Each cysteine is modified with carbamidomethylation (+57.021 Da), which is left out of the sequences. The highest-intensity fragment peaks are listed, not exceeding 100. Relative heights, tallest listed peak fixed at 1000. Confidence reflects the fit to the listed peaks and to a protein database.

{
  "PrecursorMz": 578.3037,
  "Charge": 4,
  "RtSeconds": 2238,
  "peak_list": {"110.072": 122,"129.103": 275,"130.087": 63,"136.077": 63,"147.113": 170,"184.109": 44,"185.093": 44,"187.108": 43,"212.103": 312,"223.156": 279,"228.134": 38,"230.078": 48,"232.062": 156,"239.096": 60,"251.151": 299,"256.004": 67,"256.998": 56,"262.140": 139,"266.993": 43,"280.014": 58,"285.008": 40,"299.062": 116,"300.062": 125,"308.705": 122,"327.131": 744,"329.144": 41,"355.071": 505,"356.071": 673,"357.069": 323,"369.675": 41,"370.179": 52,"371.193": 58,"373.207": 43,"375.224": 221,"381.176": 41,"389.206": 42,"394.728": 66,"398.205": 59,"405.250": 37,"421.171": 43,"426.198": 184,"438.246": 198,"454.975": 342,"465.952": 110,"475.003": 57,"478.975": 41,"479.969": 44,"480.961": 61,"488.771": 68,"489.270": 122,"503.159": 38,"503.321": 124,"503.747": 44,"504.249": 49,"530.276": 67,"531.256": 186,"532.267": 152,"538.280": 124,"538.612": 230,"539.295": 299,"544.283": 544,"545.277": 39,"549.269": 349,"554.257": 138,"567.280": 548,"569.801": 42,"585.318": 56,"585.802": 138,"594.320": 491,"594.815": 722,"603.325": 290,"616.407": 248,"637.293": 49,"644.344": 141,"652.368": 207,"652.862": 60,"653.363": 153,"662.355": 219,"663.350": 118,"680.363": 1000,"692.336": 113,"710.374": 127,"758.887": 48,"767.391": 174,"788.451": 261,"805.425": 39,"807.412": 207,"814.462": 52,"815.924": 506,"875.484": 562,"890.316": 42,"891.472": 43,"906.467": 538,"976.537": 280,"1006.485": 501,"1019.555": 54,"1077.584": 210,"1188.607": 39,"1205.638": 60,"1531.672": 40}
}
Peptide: KYSSTLPNDVQTTSGDLKLDK
ID confidence: very strong
Mods: none; Molecular formula: C99H164N26O37; Error: +4.6 ppm; Matched intensity: 64%
Matched peaks: 680.363 (b6) | 327.131 (int(PND)) | 594.815 (y11-17^2) | 875.484 (y8) | 567.280 (b5) | 544.283 (y15^3) | 815.924 (y15^2) | 1006.485 (b9) | 594.320 (y11-18^2) | 549.269 (b5-18) | 212.103 (int(PN)) | 539.295 (y10^2) | 603.325 (y11^2) | 976.537 (y9) | 129.103 (y1-18) | 788.451 (y7) | 616.407 (y5) | 375.224 (y3) | 662.355 (b6-18) | 1077.584 (y10) | 807.412 (y15-17^2) | 652.368 (a6) | 438.246 (y8^2) | 426.198 (int(PNDV)) | 767.391 (y14^2) | 147.113 (y1) | 644.344 (y12-17^2) | 262.140 (y2) | 554.257 (int(PNDVQ)) | 710.374 (y13^2) | 503.321 (y4) | 308.705 (y5^2) | 488.771 (y9^2) | 394.728 (y7^2) | 130.087 (y1-17) | 136.077 (imm Y) | 1205.638 (y11) | 652.862 (y12^2) | 504.249 (b9^2 M+1) | 230.078 (int(ND)) | 758.887 (y14-17^2) | 503.747 (b9^2) | 184.109 (int(PN-28)) | 891.472 (b8) | 389.206 (b7^2) | 329.144 (int(NDV)) | 1188.607 (y11-17) | 228.134 (int(VQ))

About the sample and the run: The sample was obtained from Homo sapiens. The peptides result from digestion with trypsin. How were the ions fragmented? By HCD.